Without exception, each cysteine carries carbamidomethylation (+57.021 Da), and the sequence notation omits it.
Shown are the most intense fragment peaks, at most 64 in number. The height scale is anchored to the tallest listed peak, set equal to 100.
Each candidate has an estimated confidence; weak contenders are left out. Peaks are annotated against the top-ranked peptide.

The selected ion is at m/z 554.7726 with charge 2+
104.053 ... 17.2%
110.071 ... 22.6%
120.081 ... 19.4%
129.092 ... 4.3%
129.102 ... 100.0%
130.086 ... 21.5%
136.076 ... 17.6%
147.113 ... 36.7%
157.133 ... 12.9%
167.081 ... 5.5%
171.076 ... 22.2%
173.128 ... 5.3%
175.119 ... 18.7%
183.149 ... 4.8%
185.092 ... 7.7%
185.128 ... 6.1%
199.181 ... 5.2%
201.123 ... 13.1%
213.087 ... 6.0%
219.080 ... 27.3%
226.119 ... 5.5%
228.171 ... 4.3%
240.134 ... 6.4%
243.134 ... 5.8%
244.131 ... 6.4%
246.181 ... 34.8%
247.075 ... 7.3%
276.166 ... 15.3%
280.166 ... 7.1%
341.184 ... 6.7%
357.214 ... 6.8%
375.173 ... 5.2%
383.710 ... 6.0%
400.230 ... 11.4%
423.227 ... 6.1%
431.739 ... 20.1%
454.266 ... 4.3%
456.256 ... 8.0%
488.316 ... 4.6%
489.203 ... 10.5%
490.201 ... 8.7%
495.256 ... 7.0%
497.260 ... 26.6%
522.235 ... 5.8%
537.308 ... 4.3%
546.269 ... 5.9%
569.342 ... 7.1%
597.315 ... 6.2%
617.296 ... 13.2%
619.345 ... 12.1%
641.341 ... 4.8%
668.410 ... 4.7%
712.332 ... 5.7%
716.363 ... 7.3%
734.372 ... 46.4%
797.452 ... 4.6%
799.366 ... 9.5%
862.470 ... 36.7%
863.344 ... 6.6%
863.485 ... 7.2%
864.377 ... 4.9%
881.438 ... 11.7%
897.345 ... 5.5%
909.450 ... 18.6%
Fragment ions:
- y_1+ +K, 147.113
- y_2+ +V, 246.181
- y_4+ +LE, 488.316
- y_5+ +M, 619.345
- y_6+ +D, 734.372
- y_7+ +K, 862.470
- y_7++, 431.739
- y_8++ +M, 497.260
- b_2+ +DM, 247.075
- b_3+ +K, 375.173
- b_4+ +D, 490.201
- y_1-H2O+, 129.102
- y_1-NH3+, 130.086
- y_2-H2O+, 228.171
- y_3-H2O+, 357.214
- y_6-H2O+, 716.363
- y_7-NH3++, 423.227
- a_2+, 219.080
- parent-NH3++, 546.269
- internal LE, 243.134
- internal KD, 244.131
- internal DMLE, 489.203
- imm M, 104.053
Best candidate: DMKDMLEVK
Confidence: confident, 99%
Mods: none
Intensity explained: 55%
Bond coverage: 7 of 8
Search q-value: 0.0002
Residues the ladder does not order: L6-E7
Probable second peptide in the scan: IRADIVENQVMDTR, charge 3, m/z 553.95; its peaks: y_1+ 175.119, y_2+ 276.166, b_4+ 456.256, y_4+ 522.235, b_5+ 569.342, b_6+ 668.410, b_7+ 797.452

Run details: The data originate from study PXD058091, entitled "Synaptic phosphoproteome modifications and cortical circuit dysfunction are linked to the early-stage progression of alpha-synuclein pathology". Biological source: Mus musculus. Recorded for this sample: strain: C57; material: sensorimotor cortex homogenate; treatment: alpha-synuclein preformed fibrils; time: 3 months post-injection; extract: phosphopeptide enrichment (PolyMAC). The enzyme used for digestion was trypsin. Instrument and fragmentation method: Orbitrap Fusion Lumos, HCD.